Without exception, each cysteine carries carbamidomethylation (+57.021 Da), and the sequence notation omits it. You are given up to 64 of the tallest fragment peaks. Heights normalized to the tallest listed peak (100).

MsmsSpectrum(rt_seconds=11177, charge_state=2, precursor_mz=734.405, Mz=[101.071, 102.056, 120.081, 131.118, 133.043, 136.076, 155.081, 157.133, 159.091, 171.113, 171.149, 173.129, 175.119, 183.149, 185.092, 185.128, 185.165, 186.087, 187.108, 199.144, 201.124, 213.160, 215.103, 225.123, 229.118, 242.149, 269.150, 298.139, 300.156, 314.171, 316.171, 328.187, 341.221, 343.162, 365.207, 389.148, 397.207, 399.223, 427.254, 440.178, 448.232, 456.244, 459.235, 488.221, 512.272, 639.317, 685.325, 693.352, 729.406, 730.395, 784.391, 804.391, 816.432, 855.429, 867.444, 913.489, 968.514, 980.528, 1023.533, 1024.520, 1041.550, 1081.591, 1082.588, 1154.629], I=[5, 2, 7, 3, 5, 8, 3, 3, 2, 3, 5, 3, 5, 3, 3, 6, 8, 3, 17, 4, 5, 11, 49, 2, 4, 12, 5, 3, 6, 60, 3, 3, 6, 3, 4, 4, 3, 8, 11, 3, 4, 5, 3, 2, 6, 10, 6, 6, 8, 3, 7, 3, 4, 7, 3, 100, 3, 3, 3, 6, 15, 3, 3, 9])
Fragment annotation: Imm-Q at 101.071, internal-AL-CO at 157.133, Imm-W at 159.091, internal-VV-CO at 171.149, internal-LS-CO at 173.129, y1 at 175.119, internal-PS at 185.092, internal-AL at 185.128, internal-VL-CO at 185.165, a2 at 187.108, internal-VV at 199.144, internal-LS at 201.124, internal-VL at 213.160, b2 at 215.103, internal-LQ at 242.149, b3 at 314.171, internal-VLQ at 341.221, y6(2+) at 365.207, b4 at 427.254, y3 at 448.232, y9-H2O(2+) at 512.272, y6 at 729.406, y7 at 816.432, y8 at 913.489, y9-H2O at 1023.533, y9-NH3 at 1024.520, y9 at 1041.550, y10 at 1154.629
Ranking:
  DVVLQPSPALSWR: 0.99
Mods: none; Share of listed intensity explained: 72%; Source protein: Lysosomal alpha-glucosidase (GAA, P10253); Protein's organism: Homo sapiens; Neutral mass: 1466.795 Da; Order taken from the database: D1-V2, P8-L10, S11-W12

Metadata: Derived from Homo sapiens. The method of fragmentation was HCD.